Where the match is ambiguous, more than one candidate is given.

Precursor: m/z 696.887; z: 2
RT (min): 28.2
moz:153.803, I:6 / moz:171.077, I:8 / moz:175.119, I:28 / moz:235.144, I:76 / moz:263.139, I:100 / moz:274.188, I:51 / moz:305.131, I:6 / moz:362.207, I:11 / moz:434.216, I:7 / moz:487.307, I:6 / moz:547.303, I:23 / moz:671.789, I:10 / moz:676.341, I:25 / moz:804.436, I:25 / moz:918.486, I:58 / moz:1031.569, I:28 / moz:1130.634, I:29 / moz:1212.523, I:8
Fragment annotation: 263.139 (b2), 235.144 (a2), 918.486 (y7), 274.188 (y2), 1130.634 (y9), 1031.569 (y8), 175.119 (y1), 804.436 (y6), 676.341 (y5), 547.303 (y4), 362.207 (b3), 434.216 (y3)
Putative peptide: VYVINKEIC(cam)VR
Conf.: 99%
Mods: carbamidomethylation on C9
Molecular formula: C62H105N17O17S
Theoretical neutral mass: 1391.7595 Da
Matched intensity: 91%
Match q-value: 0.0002
Source protein: Microfibrillar-associated protein 2 (MFAP2, P55001)
Residues: 129-139
Precursor neutral mass: 1391.759 Da
Order not shown by the fragments: V1-Y2

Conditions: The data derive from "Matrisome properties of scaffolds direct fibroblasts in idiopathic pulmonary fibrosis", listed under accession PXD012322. Biological source: Homo sapiens. The study compares decellularized lung scaffolds from healthy donors and idiopathic pulmonary fibrosis (IPF) patients for biomechanics and matrisome composition. Healthy primary lung fibroblasts were repopulated onto both scaffold types in heavy SILAC medium and followed for up to 9 days, so newly made (heavy) proteins could be told apart from preexisting scaffold (light) proteins. Proteolysis was carried out with trypsin. Acquisition details: instrument Q Exactive, fragmentation HCD.